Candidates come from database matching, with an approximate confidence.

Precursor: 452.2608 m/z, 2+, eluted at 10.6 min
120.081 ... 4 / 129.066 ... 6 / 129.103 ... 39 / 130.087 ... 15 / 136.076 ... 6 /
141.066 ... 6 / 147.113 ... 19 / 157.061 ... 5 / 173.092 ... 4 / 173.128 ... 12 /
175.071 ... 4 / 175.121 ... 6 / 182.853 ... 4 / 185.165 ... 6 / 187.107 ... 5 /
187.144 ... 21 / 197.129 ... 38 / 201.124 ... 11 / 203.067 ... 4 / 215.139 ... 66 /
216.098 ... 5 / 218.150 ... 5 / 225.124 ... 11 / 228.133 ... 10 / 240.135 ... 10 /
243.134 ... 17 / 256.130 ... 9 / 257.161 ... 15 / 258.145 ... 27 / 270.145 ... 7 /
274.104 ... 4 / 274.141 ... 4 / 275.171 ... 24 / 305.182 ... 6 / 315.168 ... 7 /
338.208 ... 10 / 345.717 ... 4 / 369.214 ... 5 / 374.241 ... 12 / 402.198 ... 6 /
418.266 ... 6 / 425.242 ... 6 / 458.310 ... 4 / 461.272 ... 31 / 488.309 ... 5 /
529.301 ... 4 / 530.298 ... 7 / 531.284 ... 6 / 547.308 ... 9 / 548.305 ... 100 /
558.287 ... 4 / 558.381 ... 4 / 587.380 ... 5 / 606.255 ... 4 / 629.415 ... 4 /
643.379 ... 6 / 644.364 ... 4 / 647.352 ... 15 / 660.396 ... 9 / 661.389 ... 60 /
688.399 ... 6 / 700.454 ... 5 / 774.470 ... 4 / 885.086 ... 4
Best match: ELLSSVQK (confident)
Modified residues: none
Formula: C39H70N10O14
Calculated monoisotopic mass: 902.5073 Da
Precursor error: -0.3 ppm
Species: Saccharomyces cerevisiae
Peak annotations:
548.31,y5+
215.14,a2+
661.39,y6+
129.10,y1-H2O+
461.27,y4+
258.15,y2-NH3+
275.17,y2+
147.11,y1+
243.13,b2+
257.16,y2-H2O+
130.09,y1-NH3+
374.24,y3+
173.13,internal-LS-CO
201.12,internal-LS
225.12,b2-H2O+
338.21,b3-H2O+
228.13,internal-VQ
256.13,internal-SSV-H2O
530.30,y5-H2O+
315.17,internal-SVQ
643.38,y6-H2O+
425.24,b4-H2O+
402.20,internal-SSVQ
187.11,internal-SV
157.06,internal-SS-H2O
774.47,y7+
644.36,y6-NH3+
175.07,internal-SS
274.14,internal-SSV

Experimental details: Species: Saccharomyces cerevisiae. Conditions of this sample: material: affinity-purified protein complexes from cell lysate; medium: YPD rich medium; time: grown to OD600 1.0; extract: anti-FLAG or IgG bead affinity purification, on-bead trypsin digest. Proteins were digested with trypsin. Measured on Q Exactive HF (HCD).